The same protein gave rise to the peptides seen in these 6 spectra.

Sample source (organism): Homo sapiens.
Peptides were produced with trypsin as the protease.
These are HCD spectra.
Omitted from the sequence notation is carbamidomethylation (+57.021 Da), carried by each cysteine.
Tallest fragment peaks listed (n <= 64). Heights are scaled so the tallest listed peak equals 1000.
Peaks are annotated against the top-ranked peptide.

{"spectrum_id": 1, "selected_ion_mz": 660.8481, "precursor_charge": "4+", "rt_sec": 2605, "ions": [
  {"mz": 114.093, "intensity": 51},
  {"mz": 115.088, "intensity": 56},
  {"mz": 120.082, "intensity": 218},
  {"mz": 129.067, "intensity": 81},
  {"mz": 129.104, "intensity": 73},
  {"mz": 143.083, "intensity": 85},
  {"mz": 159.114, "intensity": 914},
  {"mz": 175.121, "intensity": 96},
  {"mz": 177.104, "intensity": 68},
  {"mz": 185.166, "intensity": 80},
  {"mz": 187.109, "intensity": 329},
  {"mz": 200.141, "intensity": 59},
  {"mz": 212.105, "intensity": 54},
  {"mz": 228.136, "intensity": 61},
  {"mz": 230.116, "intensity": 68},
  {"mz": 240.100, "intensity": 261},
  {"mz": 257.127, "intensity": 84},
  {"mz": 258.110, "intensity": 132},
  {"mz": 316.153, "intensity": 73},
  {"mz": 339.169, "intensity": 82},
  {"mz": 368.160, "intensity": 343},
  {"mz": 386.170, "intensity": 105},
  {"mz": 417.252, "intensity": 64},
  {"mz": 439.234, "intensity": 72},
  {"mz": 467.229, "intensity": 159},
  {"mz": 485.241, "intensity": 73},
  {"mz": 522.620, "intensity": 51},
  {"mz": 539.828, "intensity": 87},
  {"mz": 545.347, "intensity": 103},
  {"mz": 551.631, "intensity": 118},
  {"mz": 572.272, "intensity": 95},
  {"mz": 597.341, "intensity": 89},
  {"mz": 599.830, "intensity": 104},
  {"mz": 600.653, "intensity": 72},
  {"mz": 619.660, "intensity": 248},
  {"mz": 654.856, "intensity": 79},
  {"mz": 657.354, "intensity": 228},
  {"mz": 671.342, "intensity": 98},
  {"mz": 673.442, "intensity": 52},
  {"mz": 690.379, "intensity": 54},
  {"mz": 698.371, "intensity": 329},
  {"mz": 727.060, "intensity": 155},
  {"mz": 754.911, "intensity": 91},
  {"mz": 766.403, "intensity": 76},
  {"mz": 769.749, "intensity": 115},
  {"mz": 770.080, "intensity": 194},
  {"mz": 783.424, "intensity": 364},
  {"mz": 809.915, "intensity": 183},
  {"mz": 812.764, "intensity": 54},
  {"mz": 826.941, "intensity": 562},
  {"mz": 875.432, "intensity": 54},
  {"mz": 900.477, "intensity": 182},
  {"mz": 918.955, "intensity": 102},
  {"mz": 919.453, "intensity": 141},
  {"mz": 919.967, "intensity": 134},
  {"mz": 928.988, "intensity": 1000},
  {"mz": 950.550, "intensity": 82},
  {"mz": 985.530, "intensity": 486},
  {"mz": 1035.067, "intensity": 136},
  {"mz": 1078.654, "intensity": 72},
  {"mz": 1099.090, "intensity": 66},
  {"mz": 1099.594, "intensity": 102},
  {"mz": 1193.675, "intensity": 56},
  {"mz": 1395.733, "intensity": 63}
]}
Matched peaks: 120.082 immonium F; 159.114 a2; 175.121 y1; 187.109 b2; 200.141 int(QV-CO); 228.136 int(QV); 230.116 int(EQ-CO); 240.100 int(EQ-H2O); 257.127 int(QQ); 258.110 int(EQ); 316.153 b3; 368.160 int(EQQ-H2O); 386.170 int(EQQ); 417.252 y3; 485.241 int(VEQQ); 522.620 y13+++; 539.828 y8++; 545.347 y4; 551.631 y14+++; 572.272 b5; 597.341 y9++; 600.653 y15+++; 619.660 y16+++; 654.856 y10++; 657.354 y17+++; 671.342 b6; 673.442 y5; 690.379 y18+++; 698.371 y11++; 754.911 y12++; 783.424 y13++; 826.941 y14++; 900.477 y15++; 928.988 y16++; 950.550 y7; 985.530 y17++; 1035.067 y18++; 1078.654 y8; 1099.090 y19++; 1099.594 y19++ isotope; 1193.675 y9; 1395.733 y11
Putative IDs:
  SVEQQVIGFSGLSDDKNYKKLER: 99%

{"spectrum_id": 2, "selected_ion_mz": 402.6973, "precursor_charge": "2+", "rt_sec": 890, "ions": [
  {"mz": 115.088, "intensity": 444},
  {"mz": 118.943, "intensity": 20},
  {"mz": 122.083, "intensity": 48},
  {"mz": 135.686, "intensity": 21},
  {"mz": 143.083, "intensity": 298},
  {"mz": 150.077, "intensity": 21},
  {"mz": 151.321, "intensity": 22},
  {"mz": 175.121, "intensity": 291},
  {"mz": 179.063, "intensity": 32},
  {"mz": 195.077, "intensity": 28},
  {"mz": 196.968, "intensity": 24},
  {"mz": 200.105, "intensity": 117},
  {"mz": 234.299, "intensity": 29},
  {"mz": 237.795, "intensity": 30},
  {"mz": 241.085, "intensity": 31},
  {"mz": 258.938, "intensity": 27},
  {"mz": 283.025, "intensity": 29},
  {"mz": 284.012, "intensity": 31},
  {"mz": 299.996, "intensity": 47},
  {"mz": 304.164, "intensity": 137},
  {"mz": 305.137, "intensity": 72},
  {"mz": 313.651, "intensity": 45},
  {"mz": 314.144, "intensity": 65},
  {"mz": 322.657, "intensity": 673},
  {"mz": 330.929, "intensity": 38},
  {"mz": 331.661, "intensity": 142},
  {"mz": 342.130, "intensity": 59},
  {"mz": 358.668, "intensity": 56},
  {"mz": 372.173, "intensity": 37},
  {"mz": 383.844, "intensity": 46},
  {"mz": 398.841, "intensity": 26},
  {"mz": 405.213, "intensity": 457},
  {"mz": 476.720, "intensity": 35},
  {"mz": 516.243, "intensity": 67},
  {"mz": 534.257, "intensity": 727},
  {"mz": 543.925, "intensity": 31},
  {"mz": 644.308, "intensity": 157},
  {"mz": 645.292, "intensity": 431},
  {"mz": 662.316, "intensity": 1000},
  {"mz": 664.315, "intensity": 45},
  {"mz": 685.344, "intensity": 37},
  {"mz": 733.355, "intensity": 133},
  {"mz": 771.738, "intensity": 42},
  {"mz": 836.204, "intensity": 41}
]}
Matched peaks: 115.088 a2; 143.083 b2; 175.121 y1; 200.105 int(AQ); 304.164 y2; 322.657 y5-H2O++; 331.661 y5++; 358.668 y6-NH3++; 405.213 y3; 516.243 y4-H2O; 534.257 y4; 644.308 y5-H2O; 645.292 y5-NH3; 662.316 y5; 733.355 y6
Putative IDs:
  AAQETER: 99%

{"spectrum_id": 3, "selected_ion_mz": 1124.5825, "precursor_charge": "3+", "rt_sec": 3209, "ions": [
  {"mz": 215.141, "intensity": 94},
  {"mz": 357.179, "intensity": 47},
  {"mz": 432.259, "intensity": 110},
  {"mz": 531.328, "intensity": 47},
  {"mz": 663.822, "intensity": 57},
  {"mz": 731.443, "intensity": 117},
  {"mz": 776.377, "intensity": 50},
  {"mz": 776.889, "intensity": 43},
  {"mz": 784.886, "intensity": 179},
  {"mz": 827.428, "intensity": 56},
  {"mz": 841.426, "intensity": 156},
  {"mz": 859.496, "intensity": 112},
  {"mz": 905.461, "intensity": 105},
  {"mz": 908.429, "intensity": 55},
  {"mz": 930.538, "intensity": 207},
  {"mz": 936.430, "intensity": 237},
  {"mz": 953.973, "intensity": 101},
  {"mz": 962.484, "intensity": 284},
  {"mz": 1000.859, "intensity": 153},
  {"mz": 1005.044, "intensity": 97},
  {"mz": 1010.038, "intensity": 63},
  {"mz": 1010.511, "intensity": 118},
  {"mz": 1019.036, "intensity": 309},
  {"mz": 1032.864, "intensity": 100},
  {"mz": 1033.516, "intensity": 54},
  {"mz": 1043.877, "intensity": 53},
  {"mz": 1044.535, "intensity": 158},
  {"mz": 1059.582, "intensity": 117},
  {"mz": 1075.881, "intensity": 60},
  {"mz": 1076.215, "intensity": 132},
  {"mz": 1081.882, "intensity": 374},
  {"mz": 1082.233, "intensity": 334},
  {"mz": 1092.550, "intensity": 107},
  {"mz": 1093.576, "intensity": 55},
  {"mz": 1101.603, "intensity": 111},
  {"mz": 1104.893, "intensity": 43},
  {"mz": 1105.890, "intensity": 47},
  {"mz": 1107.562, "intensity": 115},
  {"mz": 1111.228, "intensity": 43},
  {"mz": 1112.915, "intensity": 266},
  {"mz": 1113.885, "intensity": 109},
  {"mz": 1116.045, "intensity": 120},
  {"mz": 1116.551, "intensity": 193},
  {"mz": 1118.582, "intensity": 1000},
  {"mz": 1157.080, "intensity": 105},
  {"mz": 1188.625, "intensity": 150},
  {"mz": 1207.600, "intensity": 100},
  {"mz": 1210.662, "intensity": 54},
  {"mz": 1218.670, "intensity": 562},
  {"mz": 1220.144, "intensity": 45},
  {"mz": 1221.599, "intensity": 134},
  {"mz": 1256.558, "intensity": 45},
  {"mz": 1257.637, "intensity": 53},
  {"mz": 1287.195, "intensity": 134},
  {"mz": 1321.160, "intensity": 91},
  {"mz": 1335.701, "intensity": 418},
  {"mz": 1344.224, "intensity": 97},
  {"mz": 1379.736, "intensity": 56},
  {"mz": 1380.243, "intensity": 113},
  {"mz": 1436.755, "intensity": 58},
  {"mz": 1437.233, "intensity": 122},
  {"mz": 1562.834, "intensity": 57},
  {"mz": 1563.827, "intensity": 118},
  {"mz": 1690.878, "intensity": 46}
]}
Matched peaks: 215.141 a2; 432.259 y3; 531.328 y4; 663.822 b11++; 731.443 y6; 776.377 b13-NH3++; 784.886 b13++; 841.426 b14++; 859.496 y7; 905.461 b15++; 908.429 a8; 930.538 y8; 936.430 b8; 953.973 b16-NH3++; 962.484 b16++; 1000.859 y25+++; 1010.511 b17-NH3++; 1019.036 b17++; 1043.877 y26+++; 1059.582 y9; 1092.550 b18++; 1101.603 y18++; 1118.582 parent-H2O+++; 1157.080 b19++; 1188.625 y10; 1218.670 y20++; 1221.599 b20++; 1287.195 y21++; 1321.160 b22++; 1335.701 y11; 1344.224 y22++; 1379.736 y23++; 1380.243 y23++ isotope; 1436.755 y24++; 1562.834 y13; 1690.878 y14
Putative IDs:
  ELEQNANHPHRIEIQNIFEEAQSLVREK: 99%

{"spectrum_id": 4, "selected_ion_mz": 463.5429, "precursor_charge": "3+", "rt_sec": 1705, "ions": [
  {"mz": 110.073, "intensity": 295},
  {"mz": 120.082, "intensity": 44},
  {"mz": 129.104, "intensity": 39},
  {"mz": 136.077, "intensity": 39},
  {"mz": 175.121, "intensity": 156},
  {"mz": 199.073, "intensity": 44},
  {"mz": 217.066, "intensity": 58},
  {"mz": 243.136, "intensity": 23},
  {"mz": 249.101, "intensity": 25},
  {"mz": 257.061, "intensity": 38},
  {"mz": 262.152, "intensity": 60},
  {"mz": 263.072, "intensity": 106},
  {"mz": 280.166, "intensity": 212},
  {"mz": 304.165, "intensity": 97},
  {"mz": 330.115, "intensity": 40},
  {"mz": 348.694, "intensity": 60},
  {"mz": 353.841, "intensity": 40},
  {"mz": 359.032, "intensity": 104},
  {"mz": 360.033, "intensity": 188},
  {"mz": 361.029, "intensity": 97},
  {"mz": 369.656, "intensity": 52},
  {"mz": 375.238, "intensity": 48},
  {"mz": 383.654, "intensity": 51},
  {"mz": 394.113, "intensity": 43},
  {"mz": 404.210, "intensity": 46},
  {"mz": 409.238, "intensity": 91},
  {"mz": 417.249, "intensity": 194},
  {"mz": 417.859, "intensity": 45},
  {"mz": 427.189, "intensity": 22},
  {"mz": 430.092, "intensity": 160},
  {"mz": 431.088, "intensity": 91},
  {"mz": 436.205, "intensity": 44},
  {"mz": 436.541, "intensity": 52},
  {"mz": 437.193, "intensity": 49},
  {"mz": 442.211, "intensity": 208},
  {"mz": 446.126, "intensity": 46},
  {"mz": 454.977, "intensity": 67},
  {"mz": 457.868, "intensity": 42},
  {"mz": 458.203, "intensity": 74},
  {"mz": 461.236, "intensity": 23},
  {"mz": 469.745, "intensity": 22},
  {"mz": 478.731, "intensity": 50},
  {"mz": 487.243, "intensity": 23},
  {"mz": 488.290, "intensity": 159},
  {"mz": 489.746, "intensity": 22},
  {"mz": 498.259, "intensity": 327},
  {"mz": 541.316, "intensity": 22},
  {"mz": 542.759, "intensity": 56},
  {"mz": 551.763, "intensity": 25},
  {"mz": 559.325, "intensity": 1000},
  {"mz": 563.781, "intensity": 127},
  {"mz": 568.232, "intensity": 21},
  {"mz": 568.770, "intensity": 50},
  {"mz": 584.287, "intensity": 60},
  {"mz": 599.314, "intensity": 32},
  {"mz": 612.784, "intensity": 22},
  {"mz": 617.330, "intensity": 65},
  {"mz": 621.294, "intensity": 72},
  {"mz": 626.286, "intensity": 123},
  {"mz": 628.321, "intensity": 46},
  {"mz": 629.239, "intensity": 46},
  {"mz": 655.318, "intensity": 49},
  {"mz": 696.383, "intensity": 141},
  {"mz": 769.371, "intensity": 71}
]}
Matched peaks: 110.073 immonium H; 175.121 y1; 199.073 b2-CH4SO; 262.152 y2; 263.072 b2; 280.166 y5++; 330.115 b3-CH4SO; 348.694 y6++; 375.238 y3; 394.113 b3; 404.210 y7-NH3++; 437.193 int(GNQH); 442.211 parent-CH4SO+++; 457.868 parent-NH3+++; 461.236 y8-NH3++; 469.745 y8++; 489.746 y9-NH3++; 498.259 y9++; 541.316 y5-H2O; 559.325 y5; 563.781 y10++; 612.784 y11-NH3++; 621.294 y11++; 629.239 b6-CH4SO; 696.383 y6
Putative IDs:
  M[+15.9949]DMGNQHPSISR: 99%

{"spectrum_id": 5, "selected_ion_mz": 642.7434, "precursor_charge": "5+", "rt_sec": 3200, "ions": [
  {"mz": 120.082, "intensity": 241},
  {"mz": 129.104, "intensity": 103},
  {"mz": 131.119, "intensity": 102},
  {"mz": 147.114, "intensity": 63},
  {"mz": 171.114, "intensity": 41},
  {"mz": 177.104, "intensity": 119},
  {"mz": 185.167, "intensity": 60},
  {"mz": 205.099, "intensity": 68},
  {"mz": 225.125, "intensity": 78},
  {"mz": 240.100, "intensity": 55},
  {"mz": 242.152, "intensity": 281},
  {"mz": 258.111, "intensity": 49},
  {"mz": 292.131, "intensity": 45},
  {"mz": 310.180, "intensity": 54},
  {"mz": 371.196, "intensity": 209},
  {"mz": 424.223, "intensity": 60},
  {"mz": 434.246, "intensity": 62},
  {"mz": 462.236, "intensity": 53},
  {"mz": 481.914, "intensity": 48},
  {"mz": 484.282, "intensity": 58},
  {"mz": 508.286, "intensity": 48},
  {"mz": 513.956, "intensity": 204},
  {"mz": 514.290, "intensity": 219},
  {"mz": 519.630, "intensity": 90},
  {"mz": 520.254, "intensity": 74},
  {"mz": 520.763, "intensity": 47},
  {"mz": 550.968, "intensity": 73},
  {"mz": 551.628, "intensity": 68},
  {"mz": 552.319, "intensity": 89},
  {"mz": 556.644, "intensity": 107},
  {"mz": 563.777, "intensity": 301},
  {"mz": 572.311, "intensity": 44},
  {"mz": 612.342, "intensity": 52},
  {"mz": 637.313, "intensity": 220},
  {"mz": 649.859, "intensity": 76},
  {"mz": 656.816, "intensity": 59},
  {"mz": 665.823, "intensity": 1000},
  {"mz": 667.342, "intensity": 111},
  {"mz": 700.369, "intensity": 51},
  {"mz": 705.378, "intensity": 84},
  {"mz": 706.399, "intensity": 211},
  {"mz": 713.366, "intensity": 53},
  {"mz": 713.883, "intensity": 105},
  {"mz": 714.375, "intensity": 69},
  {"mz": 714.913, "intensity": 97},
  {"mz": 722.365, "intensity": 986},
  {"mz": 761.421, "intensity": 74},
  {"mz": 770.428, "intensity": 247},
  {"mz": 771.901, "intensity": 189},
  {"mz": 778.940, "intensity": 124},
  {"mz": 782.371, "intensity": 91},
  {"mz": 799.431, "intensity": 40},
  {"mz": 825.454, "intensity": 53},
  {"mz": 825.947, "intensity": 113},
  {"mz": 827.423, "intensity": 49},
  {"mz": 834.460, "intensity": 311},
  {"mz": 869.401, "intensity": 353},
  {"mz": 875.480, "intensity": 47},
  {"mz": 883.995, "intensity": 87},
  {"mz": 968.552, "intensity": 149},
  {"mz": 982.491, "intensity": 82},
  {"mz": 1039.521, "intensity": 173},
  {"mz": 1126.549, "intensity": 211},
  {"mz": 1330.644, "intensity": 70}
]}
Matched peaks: 120.082 immonium F; 129.104 y1-H2O; 147.114 y1; 171.114 int(IG); 177.104 int(GF-CO); 205.099 int(GF); 225.125 b2-NH3; 240.100 int(QE-H2O); 242.152 b2; 258.111 int(QE); 292.131 int(GFS); 310.180 y2; 371.196 b3; 424.223 y3; 481.914 y13+++; 484.282 b4; 513.956 b13+++; 514.290 b13+++ isotope; 552.319 y4; 556.644 b14+++; 563.777 y10++; 612.342 b5; 637.313 y11++; 656.816 y12-H2O++; 665.823 y12++; 667.342 y5; 706.399 b12++; 713.366 y13-H2O++; 722.365 y13++; 761.421 b13-H2O++; 770.428 b13++; 771.901 y14++; 782.371 y6; 825.454 b14-H2O++; 825.947 b14-NH3++; 827.423 y15-NH3++; 834.460 b14++; 869.401 y7; 875.480 b15-NH3++; 883.995 b15++; 968.552 b8; 982.491 y8; 1039.521 y9; 1126.549 y10; 1330.644 y12
Putative IDs:
  LQEIQKEVKSVEQQVIGFSGLSDDKNYK: 99%

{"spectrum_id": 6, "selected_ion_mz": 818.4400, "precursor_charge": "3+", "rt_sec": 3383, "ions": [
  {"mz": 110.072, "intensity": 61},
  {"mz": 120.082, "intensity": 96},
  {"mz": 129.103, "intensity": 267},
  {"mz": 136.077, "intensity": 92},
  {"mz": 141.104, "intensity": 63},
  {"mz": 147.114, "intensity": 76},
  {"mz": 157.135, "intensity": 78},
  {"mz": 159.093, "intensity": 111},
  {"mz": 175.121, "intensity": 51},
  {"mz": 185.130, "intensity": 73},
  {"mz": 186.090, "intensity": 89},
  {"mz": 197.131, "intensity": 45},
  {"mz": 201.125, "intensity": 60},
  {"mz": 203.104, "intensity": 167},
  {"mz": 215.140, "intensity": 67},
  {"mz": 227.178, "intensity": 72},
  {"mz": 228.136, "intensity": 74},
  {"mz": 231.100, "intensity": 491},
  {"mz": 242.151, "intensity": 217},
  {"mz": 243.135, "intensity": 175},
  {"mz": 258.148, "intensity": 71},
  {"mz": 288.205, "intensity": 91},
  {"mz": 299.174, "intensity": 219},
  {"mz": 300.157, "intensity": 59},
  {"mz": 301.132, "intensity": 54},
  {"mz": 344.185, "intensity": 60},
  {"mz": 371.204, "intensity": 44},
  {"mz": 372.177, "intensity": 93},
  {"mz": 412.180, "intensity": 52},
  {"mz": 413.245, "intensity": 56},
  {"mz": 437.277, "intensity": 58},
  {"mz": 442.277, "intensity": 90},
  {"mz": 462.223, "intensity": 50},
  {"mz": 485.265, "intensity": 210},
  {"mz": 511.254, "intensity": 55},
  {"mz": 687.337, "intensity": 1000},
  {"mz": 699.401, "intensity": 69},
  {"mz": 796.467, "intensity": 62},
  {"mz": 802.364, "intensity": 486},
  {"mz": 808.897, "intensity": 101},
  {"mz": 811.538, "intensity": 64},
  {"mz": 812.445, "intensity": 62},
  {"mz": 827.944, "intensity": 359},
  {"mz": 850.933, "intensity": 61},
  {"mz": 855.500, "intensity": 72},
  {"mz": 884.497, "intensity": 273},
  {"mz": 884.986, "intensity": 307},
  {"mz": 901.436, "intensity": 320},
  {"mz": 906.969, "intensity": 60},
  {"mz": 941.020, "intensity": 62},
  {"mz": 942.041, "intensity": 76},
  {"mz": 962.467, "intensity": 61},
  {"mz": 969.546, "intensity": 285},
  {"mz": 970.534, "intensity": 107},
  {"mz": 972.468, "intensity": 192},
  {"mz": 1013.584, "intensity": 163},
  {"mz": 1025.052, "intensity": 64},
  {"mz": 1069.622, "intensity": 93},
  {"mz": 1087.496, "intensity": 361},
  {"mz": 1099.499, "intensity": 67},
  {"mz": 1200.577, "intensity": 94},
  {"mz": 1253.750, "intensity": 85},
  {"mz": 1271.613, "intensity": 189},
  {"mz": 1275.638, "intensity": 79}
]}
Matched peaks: 129.103 y1-H2O; 147.114 y1; 157.135 int(LA-CO); 185.130 int(LA); 186.090 int(QG); 203.104 y3++; 215.140 a2; 227.178 int(LL); 243.135 b2; 258.148 y2-H2O; 300.157 int(ALD); 344.185 a3; 372.177 b3; 413.245 int(LALD); 462.223 y4; 485.265 b4; 687.337 y6; 699.401 b6; 802.364 y7; 812.445 parent-H2O+++; 901.436 y8; 972.468 y9; 1025.052 b19++; 1069.622 b9; 1087.496 y10; 1200.577 y11; 1253.750 b11; 1271.613 y12
Putative IDs:
  LEELLTKQ[+0.9840]LLALDAVDPQGEEK: 99%

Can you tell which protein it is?
BAG family molecular chaperone regulator 5 (BAG5, Q9UL15).

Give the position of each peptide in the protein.
MDMGNQHPSISR (1-12), LQEIQKEVKSVEQQVIGFSGLSDDKNYK (13-40), SVEQQVIGFSGLSDDKNYKKLER (22-44), AAQETER (71-77), ELEQNANHPHRIEIQNIFEEAQSLVREK (81-108), LEELLTKQLLALDAVDPQGEEK (398-419).

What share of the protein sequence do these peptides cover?
101 of 447 residues (23%).